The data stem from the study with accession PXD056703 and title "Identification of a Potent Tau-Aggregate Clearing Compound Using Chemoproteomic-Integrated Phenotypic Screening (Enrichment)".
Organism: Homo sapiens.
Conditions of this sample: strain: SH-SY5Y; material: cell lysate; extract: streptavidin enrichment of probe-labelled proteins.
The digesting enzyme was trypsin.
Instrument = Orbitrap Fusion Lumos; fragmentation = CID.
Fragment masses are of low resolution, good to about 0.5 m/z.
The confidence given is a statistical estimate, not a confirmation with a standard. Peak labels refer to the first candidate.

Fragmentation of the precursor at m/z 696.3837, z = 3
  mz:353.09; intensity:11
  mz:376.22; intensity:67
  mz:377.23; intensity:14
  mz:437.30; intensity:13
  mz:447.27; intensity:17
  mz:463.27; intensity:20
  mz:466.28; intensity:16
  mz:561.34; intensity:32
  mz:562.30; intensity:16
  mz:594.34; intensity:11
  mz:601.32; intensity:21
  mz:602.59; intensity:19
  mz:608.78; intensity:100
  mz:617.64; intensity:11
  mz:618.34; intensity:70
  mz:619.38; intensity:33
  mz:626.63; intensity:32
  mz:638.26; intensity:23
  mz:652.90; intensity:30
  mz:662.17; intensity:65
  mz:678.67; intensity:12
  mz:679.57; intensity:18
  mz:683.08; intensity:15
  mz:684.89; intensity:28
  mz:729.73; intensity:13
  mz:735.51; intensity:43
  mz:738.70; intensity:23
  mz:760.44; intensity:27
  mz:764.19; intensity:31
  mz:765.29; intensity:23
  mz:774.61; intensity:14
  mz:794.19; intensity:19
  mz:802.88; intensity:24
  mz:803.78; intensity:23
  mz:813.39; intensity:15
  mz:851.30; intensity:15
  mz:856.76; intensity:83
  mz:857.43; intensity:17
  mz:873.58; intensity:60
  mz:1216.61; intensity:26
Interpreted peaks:
353.09: b3-H2O
376.22: y1
377.23: y1 isotope
447.27: y2
466.28: b4-H2O
561.34: y3
562.30: y3 isotope
594.34: b5-H2O
601.32: y4-NH3
618.34: y4
619.38: y4 isotope
626.63: b11++
638.26: y10++
652.90: b12-H2O++
662.17: b12++
735.51: b13++
738.70: y12++
764.19: b14++
802.88: y13++
813.39: b7
856.76: b16++
Best match: EQLLQSNPVLEAFGNAK(tmt) (very strong)
Modified residues: a TMT 6/10/11-plex tag on K17
Calculated mass: 2086.1262 Da
Error: +1.5 ppm
Intensity explained: 59%
Backbone bonds with an ion: 9 of 16
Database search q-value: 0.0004
Precursor neutral mass: 2086.129 Da
Residues whose order the peaks leave open: E1-L4, S6-N7, P8-E11